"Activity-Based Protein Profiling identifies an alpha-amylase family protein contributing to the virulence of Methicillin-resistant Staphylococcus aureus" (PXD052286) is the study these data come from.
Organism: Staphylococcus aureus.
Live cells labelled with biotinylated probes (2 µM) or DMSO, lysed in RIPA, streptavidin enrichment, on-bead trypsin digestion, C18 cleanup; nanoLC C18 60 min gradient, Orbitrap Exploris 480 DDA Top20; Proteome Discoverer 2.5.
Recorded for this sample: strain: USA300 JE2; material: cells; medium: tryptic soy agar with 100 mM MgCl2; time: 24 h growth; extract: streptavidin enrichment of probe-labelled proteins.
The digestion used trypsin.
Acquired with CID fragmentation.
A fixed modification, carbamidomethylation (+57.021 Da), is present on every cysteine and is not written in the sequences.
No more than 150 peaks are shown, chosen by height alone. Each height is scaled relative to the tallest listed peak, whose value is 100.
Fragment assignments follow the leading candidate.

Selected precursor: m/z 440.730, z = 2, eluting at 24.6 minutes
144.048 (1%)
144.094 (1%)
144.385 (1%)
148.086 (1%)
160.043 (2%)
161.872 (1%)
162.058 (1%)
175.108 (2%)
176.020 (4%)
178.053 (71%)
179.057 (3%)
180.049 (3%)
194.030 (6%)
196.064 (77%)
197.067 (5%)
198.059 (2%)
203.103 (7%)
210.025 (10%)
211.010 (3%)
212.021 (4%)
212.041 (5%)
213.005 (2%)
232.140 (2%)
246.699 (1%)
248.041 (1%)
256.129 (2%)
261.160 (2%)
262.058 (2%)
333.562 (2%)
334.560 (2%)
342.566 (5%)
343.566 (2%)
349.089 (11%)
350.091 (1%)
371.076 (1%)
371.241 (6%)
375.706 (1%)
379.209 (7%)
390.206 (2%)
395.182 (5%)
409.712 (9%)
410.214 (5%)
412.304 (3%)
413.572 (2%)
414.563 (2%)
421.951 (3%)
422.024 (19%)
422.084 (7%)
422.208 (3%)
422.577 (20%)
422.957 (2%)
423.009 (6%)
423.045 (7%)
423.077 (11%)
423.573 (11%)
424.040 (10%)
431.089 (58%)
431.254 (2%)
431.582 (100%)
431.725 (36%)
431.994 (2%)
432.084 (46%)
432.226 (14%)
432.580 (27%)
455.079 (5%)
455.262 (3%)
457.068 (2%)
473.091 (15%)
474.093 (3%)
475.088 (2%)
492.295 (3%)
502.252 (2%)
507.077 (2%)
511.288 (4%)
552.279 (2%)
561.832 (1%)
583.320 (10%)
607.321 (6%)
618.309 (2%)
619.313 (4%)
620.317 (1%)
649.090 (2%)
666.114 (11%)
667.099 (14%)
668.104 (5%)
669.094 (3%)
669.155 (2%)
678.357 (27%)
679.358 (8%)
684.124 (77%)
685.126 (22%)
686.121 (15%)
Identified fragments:
* 232.14 = y2
* 379.21 = y3
* 492.30 = y4
* 607.32 = y5
* 678.36 = y6
* 390.21 = y7++
* 203.10 = b2
* 502.25 = b5
* 256.13 = b3-H2O
* 175.11 = a2
* 431.73 = prec-H2O++
* 432.23 = prec-H2O++ iso1
* 679.36 = y6 iso1
Proposed peptide: TTADIFGR
Probability: 0.90
Matched intensity: 13% | Bond coverage: 6 of 7 | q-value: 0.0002 | Species: Staphylococcus aureus